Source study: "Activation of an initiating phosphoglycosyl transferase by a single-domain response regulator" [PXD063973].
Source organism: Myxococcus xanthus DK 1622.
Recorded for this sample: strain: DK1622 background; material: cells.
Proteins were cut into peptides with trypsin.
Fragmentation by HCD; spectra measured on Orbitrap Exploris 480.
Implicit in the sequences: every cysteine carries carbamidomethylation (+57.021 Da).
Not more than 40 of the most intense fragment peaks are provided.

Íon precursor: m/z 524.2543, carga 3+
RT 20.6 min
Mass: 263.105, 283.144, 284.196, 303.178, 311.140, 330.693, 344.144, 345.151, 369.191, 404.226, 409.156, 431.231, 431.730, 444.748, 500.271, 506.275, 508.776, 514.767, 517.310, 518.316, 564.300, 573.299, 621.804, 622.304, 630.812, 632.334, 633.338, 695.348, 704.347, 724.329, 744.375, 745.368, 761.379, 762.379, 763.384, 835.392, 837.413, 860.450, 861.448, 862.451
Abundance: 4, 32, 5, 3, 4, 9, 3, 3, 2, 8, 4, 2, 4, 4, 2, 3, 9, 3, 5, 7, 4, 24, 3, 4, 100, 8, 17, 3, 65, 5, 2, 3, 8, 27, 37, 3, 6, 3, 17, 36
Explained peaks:
330.693 y5++
444.748 y7++ +LD
508.776 y8++ +Q
573.299 y9++ +E
630.812 y10++ +D
704.347 y11++ +F
311.140 b2 +YF
621.804 y10-H2O++
622.304 y10-NH3++
695.348 y11-H2O++
283.144 a2
263.105 internal FD
Sequences that fit:
1. YFDEQLDREISR - very strong
Modified residues: none
Molecular formula: C68H103N19O24
Theoretical neutral mass: 1569.7423 Da
Error: -0.8 ppm
Explained intensity: 53%
Protein match: diguanylate cyclase (MXAN_4029, Q1D565)
Location: 144-155
Protein's organism: Myxococcus xanthus